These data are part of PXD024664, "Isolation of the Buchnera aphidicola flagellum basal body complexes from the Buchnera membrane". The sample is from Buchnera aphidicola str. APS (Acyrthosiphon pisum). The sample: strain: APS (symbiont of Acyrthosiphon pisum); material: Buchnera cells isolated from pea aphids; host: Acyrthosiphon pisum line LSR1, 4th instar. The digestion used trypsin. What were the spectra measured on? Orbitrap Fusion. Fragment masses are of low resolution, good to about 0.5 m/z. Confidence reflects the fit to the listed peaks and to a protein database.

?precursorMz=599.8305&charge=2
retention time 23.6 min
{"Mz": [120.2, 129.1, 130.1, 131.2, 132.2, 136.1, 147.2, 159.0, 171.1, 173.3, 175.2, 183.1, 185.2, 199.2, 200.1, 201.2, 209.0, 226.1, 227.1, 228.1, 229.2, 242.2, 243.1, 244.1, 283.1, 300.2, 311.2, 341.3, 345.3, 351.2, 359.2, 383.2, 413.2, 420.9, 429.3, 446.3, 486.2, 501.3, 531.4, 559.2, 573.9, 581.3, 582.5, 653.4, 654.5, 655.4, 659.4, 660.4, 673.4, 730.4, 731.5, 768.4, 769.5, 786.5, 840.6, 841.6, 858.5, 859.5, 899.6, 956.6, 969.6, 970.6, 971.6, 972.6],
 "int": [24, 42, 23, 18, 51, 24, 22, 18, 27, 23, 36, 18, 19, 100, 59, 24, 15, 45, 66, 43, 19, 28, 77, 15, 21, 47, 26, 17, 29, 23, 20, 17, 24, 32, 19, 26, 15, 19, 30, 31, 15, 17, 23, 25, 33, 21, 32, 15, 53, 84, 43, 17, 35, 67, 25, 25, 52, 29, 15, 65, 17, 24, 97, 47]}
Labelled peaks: {"243.1": "b2", "786.5": "y7", "956.6": "y9", "673.4": "y6", "300.2": "b3", "226.1": "b2-NH3", "129.1": "y1-H2O", "559.2": "y5", "446.3": "y4", "413.2": "b4", "147.2": "y1", "283.1": "b3-NH3", "899.6": "y8"}
Putative IDs:
1) NQGIINLNNAK (secure, 99%)
Mods: none; Molecular formula: C50H87N17O17; Monoisotopic mass: 1197.6466 Da; Error: -0.1 ppm; Matched intensity: 25%; Source protein: DNA-directed RNA polymerase subunit beta' (rpoC, P57145); Residues: 954-964; Observed mass: 1197.646 Da